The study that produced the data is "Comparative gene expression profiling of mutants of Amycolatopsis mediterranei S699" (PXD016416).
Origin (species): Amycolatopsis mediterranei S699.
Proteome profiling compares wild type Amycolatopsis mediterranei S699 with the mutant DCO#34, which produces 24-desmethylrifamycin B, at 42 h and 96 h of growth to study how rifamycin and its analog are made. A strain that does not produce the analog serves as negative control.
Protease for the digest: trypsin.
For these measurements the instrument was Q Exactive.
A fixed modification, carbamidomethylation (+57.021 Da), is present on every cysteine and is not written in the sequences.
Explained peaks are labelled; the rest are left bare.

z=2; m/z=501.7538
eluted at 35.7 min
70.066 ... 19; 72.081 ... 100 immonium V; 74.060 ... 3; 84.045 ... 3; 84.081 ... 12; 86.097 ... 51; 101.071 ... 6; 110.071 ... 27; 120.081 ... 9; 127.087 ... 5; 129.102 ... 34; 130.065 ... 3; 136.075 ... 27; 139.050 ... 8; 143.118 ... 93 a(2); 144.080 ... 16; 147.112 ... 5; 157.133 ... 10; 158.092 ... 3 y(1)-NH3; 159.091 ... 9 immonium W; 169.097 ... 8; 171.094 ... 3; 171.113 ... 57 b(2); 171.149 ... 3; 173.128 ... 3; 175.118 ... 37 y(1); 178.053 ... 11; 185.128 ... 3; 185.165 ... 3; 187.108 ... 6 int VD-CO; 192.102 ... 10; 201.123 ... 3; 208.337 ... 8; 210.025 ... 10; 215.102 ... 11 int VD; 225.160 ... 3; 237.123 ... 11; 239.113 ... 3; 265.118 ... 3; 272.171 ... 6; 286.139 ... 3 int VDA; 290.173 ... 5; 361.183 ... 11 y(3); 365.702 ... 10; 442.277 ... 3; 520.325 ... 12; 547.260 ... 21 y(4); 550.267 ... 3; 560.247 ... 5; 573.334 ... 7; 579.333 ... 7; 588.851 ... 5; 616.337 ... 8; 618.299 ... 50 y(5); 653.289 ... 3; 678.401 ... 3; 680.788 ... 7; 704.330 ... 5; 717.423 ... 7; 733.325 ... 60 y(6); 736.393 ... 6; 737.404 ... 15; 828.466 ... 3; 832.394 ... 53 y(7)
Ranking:
#1 AVVDAWADR, probability 99%
Mods: none
Calculated monoisotopic mass: 1001.4930 Da
Taxon: Amycolatopsis mediterranei
Residues whose order the peaks leave open: A1-V2, A7-D8